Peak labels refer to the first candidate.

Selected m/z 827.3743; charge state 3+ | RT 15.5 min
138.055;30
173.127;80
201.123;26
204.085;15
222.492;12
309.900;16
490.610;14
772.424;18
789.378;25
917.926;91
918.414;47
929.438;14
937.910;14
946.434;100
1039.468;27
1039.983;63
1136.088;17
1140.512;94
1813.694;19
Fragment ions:
m/z 789.378: y14(2+)
m/z 917.926: y16(2+)
m/z 946.434: y17(2+)
m/z 1039.468: y18(2+)
m/z 1140.512: y20(2+)
m/z 201.123: b2
m/z 937.910: y17-NH3(2+)
m/z 173.127: a2
Top candidate: TVSDWGPC(+57.02)SGSC(+57.02)GQGRTIRHVY (confidence 0.60)
Neutral mass: 2479.101 Da

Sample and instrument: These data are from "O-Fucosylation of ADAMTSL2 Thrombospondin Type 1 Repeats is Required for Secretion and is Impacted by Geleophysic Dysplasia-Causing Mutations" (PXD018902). Species: Mus musculus. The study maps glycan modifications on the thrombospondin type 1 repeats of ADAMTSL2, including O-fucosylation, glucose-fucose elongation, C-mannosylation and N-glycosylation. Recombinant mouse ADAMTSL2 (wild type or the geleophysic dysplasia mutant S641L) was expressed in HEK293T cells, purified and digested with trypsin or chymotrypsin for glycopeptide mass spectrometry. The sample: strain: HEK293T (expression host); material: purified recombinant ADAMTSL2-Myc-6xHis protein. The digestion used chymotrypsin. Spectra from Q Exactive, fragmentation method HCD.